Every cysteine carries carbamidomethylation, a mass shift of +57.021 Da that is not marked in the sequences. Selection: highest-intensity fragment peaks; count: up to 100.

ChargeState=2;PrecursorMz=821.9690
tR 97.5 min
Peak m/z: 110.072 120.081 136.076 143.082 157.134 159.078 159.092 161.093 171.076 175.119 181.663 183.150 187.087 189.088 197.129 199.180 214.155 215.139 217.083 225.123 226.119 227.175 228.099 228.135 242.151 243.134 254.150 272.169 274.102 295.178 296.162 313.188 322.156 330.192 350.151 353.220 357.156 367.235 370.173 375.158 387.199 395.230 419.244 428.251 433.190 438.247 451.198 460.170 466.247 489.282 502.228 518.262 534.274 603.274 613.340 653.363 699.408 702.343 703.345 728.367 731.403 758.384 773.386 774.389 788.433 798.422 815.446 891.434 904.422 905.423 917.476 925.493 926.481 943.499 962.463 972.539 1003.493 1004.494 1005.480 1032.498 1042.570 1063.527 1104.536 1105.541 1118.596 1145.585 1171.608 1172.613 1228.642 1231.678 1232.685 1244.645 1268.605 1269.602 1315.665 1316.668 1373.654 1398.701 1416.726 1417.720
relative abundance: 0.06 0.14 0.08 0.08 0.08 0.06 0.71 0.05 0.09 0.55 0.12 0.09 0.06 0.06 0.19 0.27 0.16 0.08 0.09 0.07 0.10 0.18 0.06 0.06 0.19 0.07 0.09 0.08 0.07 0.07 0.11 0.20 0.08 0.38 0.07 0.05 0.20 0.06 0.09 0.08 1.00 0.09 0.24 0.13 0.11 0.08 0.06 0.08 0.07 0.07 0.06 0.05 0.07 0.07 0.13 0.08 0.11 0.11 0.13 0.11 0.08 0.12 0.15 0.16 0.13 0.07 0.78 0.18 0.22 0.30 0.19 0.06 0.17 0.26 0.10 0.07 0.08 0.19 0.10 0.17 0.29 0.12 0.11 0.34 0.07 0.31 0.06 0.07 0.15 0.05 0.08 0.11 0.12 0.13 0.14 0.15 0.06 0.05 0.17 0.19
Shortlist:
- QLAVLGLTGHPQPIAAG 0.90
Modifications: none; Formula: C74H123N21O21; Calculated mass: 1641.9202 Da; Matched intensity: 16%; Bonds covered: 6 of 16; Observed mass: 1641.923 Da; Order not fixed by the main ion series: Q1-L2, G6-H10, P11-Q12, P13-G17
Identified fragments: 428.251 -> y5, 653.363 -> y7 +PQ, 1118.596 -> y12, 1231.678 -> y13 +L, 242.151 -> b2 +QL, 313.188 -> b3 +A, 387.199 -> y8-NH3++, 225.123 -> b2-NH3, 295.178 -> b3-H2O, 296.162 -> b3-NH3, 395.230 -> b4-NH3, 214.155 -> a2, 110.072 -> imm H, 1232.685 -> y13 isotope
Likely also present: ILTSGEVQPAIDMLR, charge 2, m/z 821.95; its peaks: 175.119 -> y1, 227.175 -> b2, 419.244 -> y3, 534.274 -> y4, 815.446 -> y7, 943.499 -> y8, 1042.570 -> y9, 1171.608 -> y10, 1228.642 -> y11, 1315.665 -> y12, 1416.726 -> y13

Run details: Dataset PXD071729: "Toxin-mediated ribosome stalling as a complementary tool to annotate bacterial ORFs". Sample species: Mycobacterium tuberculosis H37Rv. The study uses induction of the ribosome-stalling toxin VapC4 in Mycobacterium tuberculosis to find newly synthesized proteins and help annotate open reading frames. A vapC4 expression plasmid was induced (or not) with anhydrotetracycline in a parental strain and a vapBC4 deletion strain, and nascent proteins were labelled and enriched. Digest: trypsin. For these measurements the instrument was Orbitrap Eclipse.